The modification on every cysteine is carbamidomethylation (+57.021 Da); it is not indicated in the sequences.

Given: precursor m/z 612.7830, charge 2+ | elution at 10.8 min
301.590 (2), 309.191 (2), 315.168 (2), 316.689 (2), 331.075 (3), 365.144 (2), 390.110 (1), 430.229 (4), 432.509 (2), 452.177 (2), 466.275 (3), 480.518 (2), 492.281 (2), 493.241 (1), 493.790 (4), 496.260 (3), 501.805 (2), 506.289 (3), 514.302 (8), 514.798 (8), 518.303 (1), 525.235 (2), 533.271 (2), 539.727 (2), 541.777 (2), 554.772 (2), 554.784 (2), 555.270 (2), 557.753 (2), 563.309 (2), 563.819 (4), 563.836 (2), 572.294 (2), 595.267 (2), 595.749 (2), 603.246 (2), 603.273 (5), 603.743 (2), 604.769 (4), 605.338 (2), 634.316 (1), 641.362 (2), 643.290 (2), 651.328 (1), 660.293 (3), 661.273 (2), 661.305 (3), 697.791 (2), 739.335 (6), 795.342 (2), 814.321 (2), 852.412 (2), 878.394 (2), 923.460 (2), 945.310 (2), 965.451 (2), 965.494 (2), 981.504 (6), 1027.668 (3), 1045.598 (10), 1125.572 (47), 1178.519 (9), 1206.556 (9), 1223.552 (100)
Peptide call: GSNNLKT(ph)PEGK (highly likely, 90%)
Calculated mass: 1223.5547 Da | Mass error: -2.7 ppm | Matched intensity: 6% | Order not shown by the fragments: G1-N4, K6-T7, P8-G10
Explained peaks: y4 = 430.229, y6 = 739.335, y7 = 852.412, b7 = 795.342, b10(2+) = 539.727, y3-18 = 315.168, y6-98 = 641.362, b9-98 = 923.460

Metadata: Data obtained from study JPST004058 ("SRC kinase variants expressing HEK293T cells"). The material is from Homo sapiens. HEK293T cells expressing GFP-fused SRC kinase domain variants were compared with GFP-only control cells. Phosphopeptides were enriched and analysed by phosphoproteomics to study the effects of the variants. Conditions of this sample: strain: HEK293T; material: cell lysate; extract: TiO2 phosphopeptide enrichment. The digest was prepared with trypsin.